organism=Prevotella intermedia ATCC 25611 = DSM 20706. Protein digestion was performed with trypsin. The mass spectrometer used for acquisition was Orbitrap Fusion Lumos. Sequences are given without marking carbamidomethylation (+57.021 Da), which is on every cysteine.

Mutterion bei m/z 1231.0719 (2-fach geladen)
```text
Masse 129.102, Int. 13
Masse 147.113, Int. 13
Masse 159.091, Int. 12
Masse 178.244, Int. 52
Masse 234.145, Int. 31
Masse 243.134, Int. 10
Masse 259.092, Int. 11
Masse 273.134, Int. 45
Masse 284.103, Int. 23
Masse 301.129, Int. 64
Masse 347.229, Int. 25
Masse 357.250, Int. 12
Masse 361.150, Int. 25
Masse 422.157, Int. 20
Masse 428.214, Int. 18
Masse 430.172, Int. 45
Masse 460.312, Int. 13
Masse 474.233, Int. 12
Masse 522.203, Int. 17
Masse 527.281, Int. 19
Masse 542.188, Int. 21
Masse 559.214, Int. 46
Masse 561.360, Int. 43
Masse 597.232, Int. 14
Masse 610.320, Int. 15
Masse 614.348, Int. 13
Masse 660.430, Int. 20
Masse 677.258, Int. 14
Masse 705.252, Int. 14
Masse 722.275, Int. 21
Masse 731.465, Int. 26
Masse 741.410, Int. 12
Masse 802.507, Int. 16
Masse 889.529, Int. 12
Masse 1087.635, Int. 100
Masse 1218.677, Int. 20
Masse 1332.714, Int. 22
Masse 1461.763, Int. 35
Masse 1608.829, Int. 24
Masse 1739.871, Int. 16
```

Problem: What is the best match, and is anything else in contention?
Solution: NWEEYMFENMPTSAAVTLLSK
Match probability: 0.99

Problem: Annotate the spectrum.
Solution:
y(1)+	147.113
y(2)+	234.145
y(3)+	347.229
y(4)+	460.312
y(5)+	561.360
y(6)+	660.430
y(7)+	731.465
y(8)+	802.507
y(9)+	889.529
y(11)+	1087.635
y(12)+	1218.677
y(13)+	1332.714
y(14)+	1461.763
y(15)+	1608.829
y(16)+	1739.871
b(2)+	301.129
b(3)+	430.172
b(4)+	559.214
b(5)+	722.275
y(1)-H2O+	129.102
b(2)-NH3+	284.103
b(4)-NH3+	542.188
b(5)-NH3+	705.252
a(2)+	273.134
EE internal	259.092
EEY internal	422.157
PTSAA internal	428.214
MFEN internal	522.203
PTSAAV internal	527.281
immonium W	159.091

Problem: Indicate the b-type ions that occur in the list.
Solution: b2, b3, b4 and b5.

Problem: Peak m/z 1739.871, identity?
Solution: The peak at m/z 1739.871 is the ion y(16)+, which here means the last 16 residues (MFENMPTSAAVTLLSK), charge 1+.

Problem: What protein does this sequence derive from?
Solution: Gliding motility protein GldM (CTM58_06745, A0A2G9IHS1), residues 180 to 200; the same sequence is also encoded elsewhere (other genes: 9).

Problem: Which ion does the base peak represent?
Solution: m/z: 1087.635 | Ion: y(11)+ | Description: the last 11 residues (PTSAAVTLLSK), charge 1+